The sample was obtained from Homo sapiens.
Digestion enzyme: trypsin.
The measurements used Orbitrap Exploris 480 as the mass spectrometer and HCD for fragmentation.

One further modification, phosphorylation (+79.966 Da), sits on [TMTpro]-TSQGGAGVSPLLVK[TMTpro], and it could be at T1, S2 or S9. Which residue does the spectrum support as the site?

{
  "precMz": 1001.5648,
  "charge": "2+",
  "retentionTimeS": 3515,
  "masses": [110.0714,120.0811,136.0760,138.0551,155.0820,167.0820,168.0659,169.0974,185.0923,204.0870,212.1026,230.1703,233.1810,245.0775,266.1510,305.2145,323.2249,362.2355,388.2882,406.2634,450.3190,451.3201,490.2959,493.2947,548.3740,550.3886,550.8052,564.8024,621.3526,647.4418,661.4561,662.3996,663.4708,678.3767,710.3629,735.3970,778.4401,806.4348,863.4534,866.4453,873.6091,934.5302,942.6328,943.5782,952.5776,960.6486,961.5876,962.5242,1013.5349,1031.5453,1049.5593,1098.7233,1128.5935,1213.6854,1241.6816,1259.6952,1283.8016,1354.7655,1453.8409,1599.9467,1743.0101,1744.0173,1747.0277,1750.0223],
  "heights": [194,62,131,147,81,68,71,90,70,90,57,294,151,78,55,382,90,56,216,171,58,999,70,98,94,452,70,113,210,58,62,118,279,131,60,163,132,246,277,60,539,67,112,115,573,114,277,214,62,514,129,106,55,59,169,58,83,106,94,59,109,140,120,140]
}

The ion evidence from b(6) at 806.4348, b(7) at 863.4534 and b(8) at 962.5242 matches a modified S9 and not a modification on S2. The observation of b(6) at 806.4348, b(7) at 863.4534 and b(8) at 962.5242 is consistent with S9 and inconsistent with T1. Position of the modification: S9. Written out: [TMTpro]-TSQGGAGVS[Phospho]PLLVK[TMTpro].

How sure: 0.99
Identified fragments: 451.3201 y(1); 952.5776 p-H3PO4^2+; 873.6091 y(5); 1031.5453 b(9)-H3PO4; 550.3886 y(2); 305.2145 intact tag; 663.4708 y(3); 863.4534 b(7); 806.4348 b(6); 962.5242 b(8); 621.3526 b(3); 406.2634 b(1); 1241.6816 b(11)-H3PO4; 735.3970 b(5); 778.4401 a(6); 678.3767 b(4); 942.6328 y(6)-H3PO4; 1354.7655 b(12)-H3PO4; 1098.7233 y(8)-H3PO4; 493.2947 b(2); 1453.8409 b(13)-H3PO4; 1283.8016 y(11)-H3PO4; 934.5302 a(8); 1128.5935 b(10)-H3PO4